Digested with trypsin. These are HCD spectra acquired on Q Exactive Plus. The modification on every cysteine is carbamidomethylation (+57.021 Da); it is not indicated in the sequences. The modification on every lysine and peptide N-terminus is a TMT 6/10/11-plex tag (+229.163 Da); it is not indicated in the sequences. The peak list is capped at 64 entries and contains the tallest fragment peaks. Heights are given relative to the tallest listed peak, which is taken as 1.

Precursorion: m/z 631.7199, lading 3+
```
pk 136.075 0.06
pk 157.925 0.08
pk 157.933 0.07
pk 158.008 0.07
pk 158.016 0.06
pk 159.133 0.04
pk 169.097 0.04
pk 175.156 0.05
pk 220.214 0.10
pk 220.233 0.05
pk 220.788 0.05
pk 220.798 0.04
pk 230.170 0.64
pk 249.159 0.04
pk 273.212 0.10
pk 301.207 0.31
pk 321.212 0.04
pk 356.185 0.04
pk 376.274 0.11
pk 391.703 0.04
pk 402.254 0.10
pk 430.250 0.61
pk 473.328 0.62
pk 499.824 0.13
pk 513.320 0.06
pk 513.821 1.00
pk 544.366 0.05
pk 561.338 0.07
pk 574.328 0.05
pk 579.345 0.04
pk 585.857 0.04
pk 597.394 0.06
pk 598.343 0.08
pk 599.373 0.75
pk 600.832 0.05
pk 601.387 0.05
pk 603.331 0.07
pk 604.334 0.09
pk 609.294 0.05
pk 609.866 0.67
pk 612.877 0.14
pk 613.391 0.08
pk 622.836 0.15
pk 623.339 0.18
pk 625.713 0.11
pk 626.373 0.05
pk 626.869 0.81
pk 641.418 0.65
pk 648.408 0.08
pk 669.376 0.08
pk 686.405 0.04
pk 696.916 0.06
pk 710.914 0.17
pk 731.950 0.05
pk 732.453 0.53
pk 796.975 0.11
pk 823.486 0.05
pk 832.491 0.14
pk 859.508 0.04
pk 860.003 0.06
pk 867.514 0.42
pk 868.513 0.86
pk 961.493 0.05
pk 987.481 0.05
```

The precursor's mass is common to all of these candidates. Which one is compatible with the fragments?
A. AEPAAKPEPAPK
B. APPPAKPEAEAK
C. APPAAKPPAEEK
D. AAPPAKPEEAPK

Answer: A
For the b and y ions, the match counts are 16 for A, 3 for B, 3 for C and 6 for D.

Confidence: 0.99
Labelled peaks: {"internal PA": 169.097, "cleaved tag": 230.170, "a1": 273.212, "b1": 301.207, "y4(2+)": 321.212, "y1": 376.274, "a2": 402.254, "b2": 430.250, "y2": 473.328, "b6(2+)": 513.821, "y3": 544.366, "internal PAAK": 597.394, "b4": 598.343, "p-H2O(3+)": 625.713, "b8(2+)": 626.869, "y4": 641.418, "y8(2+)": 648.408, "b5": 669.376, "b10(2+)": 710.914, "y10(2+)": 732.453, "y11(2+)": 796.975, "internal PAAKPE": 823.486, "y6": 867.514}